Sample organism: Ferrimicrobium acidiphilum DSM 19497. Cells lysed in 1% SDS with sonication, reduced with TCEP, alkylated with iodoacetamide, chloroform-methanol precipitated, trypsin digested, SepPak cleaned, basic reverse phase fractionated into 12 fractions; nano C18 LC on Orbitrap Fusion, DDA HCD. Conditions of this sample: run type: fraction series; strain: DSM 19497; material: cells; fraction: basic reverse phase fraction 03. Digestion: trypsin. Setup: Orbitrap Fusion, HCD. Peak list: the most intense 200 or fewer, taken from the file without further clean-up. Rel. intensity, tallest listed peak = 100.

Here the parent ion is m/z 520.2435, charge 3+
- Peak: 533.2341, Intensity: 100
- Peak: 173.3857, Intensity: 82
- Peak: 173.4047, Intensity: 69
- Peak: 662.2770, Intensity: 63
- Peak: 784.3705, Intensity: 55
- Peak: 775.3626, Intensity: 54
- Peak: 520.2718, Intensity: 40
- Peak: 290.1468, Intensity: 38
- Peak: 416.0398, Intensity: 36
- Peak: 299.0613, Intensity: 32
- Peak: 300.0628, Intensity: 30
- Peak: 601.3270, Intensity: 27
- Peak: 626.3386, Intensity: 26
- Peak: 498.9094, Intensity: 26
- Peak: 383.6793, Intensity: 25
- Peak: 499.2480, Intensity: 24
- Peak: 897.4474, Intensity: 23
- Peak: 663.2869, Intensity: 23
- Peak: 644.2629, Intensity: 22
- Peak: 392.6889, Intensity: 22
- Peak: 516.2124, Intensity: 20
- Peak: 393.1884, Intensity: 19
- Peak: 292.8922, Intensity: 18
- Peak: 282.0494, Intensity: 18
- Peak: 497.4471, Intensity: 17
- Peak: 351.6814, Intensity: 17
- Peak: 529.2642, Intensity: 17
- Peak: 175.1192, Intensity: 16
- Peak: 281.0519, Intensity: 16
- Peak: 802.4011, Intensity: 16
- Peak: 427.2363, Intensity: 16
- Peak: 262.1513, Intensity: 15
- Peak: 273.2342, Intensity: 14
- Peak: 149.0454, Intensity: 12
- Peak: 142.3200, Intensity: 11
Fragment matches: y1 at 175.1192; y2 at 290.1468; y4 at 533.2341; y5 at 662.2770; y6 at 775.3626; b7 at 784.3705; b7++ at 392.6889; b8 at 897.4474; y4-NH3 at 516.2124; y5-H2O at 644.2629; b7-H2O++ at 383.6793; p-CH4SO+++ at 498.9094; b7++ 13C at 393.1884; p-CH4SO+++ 13C at 499.2480
Sequence: LGHEVTM[Oxidation]LEQDDR [good, 90%]
Mods: oxidation on M7; Molecular formula: C63H103N19O25S; Calculated mass: 1557.7093 Da; Precursor mass error: -0.4 ppm; Measured neutral mass: 1557.709 Da; Residues whose order the peaks leave open: L1-M7, Q10-D11